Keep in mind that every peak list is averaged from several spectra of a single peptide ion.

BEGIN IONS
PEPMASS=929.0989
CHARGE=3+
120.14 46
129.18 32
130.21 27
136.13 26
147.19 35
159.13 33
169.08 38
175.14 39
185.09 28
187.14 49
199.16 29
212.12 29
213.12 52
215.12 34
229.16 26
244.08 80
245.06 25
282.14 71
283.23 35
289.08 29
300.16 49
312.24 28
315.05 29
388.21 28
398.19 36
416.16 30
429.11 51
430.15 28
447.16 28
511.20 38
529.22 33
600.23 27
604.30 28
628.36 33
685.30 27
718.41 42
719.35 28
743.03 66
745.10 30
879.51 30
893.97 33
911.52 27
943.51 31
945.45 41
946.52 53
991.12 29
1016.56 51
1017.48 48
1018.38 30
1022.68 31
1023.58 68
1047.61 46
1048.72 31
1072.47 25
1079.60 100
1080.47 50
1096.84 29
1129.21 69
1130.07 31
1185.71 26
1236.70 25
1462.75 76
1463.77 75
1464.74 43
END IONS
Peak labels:
175.14,y1
312.24,y2
685.30,y5
1079.60,y17++
1129.21,y18++
1185.71,y19++
187.14,b2
244.08,b3
315.05,b4
416.16,b5
529.22,b6
628.36,b7
169.08,b2-H2O
398.19,b5-H2O
388.21,a5
120.14,imm F
159.13,imm W
Peptide: DAGATLVIC[Carbamidomethyl]QWGFDDEANHLLM[Oxidation]HR (good)
Molecular formula: C120H181N35O38S2
Monoisotopic mass: 2784.2748 Da
Matched intensity: 29%
Order not fixed by the main ion series: D1-A2, I8-H19, L20-M22

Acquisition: Species: Zea mays. Peptide fragmentation: HCD. Fragment tolerance: 0.5 m/z.